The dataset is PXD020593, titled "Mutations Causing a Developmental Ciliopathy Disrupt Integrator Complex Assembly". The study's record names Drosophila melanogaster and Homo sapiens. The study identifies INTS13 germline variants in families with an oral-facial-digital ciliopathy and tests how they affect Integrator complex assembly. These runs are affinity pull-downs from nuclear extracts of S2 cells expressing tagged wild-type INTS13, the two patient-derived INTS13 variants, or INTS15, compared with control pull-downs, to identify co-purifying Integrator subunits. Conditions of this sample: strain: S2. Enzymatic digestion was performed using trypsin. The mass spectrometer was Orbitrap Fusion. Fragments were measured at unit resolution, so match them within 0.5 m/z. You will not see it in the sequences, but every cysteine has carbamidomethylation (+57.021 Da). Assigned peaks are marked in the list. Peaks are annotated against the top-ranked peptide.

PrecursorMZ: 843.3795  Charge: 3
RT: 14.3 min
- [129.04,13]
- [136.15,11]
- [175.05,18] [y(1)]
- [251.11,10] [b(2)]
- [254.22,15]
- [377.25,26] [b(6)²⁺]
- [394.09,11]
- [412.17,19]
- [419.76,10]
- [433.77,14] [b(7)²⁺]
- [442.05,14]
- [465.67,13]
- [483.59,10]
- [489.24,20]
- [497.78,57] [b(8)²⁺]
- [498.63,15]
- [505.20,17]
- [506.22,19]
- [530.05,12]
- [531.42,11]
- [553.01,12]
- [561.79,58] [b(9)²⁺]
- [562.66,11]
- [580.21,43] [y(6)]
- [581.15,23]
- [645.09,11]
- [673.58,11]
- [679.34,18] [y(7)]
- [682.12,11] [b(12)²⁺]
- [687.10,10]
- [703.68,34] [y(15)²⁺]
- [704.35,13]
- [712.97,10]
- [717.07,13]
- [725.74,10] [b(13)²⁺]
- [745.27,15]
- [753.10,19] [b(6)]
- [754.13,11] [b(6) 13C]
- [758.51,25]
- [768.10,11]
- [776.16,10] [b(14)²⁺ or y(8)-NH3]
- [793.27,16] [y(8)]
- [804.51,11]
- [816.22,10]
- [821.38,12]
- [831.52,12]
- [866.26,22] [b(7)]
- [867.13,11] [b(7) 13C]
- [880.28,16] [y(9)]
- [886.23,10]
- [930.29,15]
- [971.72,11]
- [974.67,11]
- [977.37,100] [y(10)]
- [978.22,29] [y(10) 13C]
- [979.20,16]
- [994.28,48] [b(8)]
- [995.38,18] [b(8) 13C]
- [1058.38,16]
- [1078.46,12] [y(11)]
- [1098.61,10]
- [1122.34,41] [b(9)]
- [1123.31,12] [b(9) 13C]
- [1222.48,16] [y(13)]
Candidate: [Acetyl]-AHMSHM[Oxidation]LQQPSGSTPSNVGSSSSR
P(correct): 0.50
Other possibilities: [Acetyl]-AHM[Oxidation]SHMLQQPSGSTPSNVGSSSSR, 0.45
Taxon: Drosophila melanogaster | Observed mass: 2527.117 Da